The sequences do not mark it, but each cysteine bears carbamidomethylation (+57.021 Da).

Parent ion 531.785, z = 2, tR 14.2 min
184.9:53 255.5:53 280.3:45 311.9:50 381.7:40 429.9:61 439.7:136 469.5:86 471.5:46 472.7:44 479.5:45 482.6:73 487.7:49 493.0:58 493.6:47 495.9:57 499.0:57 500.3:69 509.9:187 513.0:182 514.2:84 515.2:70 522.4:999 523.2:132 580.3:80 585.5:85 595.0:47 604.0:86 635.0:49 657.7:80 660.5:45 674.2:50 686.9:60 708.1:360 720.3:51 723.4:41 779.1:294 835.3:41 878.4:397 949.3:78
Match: LAVAQSNTMK (0.99)
Mods: none; Chemical formula: C44H79N13O15S; Calculated monoisotopic mass: 1061.5539 Da; Matched intensity: 54%; Protein match: Glycerol dehydrogenase (C8U37_10421, A0A2T5INH3); Species: Trichococcus patagoniensis
Interpreted peaks: b2 (184.9), y8^2 (439.7), y4 (493.0), precursor-H2O^2 (522.4), y5 (580.3), y6 (708.1), y7 (779.1), y8 (878.4), y9 (949.3)

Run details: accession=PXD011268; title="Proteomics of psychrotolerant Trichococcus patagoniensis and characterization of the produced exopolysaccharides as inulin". Material from Trichococcus patagoniensis was analysed. Experimental condition: strain: DSM 18806T; material: cells; treatment: growth at 30 °C; extract: French press lysate, in-gel tryptic digest; fraction: gel slice c. For digestion, trypsin was used. The spectra come from LTQ Orbitrap, and fragmentation was by CID. The fragment scans are low resolution (about ±0.5 m/z).